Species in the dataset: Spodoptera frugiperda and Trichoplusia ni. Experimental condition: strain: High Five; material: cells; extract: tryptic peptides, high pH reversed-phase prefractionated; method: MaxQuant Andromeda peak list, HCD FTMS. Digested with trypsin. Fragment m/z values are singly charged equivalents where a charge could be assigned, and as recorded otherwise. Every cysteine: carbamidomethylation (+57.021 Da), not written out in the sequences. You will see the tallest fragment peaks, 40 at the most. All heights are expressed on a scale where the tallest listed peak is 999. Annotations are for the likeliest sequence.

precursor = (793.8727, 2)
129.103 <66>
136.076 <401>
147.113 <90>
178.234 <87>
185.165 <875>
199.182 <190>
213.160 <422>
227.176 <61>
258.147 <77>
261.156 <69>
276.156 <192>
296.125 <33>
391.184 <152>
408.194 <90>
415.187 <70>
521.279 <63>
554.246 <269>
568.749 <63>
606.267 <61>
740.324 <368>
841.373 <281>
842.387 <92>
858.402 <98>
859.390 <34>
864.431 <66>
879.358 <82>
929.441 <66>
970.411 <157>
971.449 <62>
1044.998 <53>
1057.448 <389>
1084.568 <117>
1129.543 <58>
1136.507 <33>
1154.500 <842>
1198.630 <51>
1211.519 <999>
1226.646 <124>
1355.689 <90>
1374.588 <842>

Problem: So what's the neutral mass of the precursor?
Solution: 1585.731 Da; that is (m/z − 1.00728) times 2.

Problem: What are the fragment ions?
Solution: y1+ (147.113), y2+ (276.156), y3+ (391.184), y4+ (554.246), y5+ (740.324), y6+ (841.373), y7+ (970.411), y8+ (1057.448), y9+ (1154.500), y10+ (1211.519), y10++ (606.267), y11+ (1374.588), b2+ (213.160), y1-H2O+ (129.103), y2-H2O+ (258.147), y9-H2O++ (568.749), a2+ (185.165), imm. Y (136.076)

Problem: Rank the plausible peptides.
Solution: VIYGPSETWYDEK
Confidence in the match: 99%

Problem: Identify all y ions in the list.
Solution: y1, y2, y3, y4, y5, y6, y7, y8, y9, y10 and y11.